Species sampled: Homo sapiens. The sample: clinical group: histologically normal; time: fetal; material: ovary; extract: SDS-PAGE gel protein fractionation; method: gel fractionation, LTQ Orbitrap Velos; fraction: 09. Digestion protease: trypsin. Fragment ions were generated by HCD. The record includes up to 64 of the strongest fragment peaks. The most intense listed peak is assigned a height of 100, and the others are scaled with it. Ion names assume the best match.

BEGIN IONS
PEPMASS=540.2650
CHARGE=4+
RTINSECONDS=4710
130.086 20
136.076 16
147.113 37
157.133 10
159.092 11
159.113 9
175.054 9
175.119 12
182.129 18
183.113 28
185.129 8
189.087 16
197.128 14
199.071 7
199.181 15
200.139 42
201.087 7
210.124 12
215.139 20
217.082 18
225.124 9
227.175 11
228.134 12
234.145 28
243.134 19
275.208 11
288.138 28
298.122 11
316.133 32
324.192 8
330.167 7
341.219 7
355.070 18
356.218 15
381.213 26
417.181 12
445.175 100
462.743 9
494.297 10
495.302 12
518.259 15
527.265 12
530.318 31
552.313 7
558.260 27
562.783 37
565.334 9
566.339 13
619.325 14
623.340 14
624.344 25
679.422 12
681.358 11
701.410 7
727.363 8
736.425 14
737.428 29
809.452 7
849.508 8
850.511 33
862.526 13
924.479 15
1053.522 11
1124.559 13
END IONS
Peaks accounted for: y1-17 130.09, immonium Y 136.08, y1 147.11, int LA-28 157.13, a1 175.05, int LA 185.13, int SE-28 189.09, int SE-18 199.07, int AE 201.09, int LE-28 215.14, int SE 217.08, int LE-18 225.12, int LE 243.13, y2 275.21, a2 288.14, b2-18 298.12, b2 316.13, int SEL 330.17, int LEL 356.22, a3 417.18, b3 445.18, y7^2 462.74, y8-18^2 518.26, y8^2 527.27, y4 552.31, b4 558.26, y9^2 562.78, y10^2 619.33, y5 681.36, y12^2 727.36, y6 809.45, y7 924.48, y8 1053.52, y9 1124.56
Peptide: (+42.01)-C(+57.02)LELFSELAEDKENYKK
Est. probability: 99%
Other contenders: none found
PTMs: acetylation on the N-terminus and carbamidomethylation on C1 | Chemical formula: C95H148N22O33S | Backbone bonds with an ion: 13 of 16 | Organism: Homo sapiens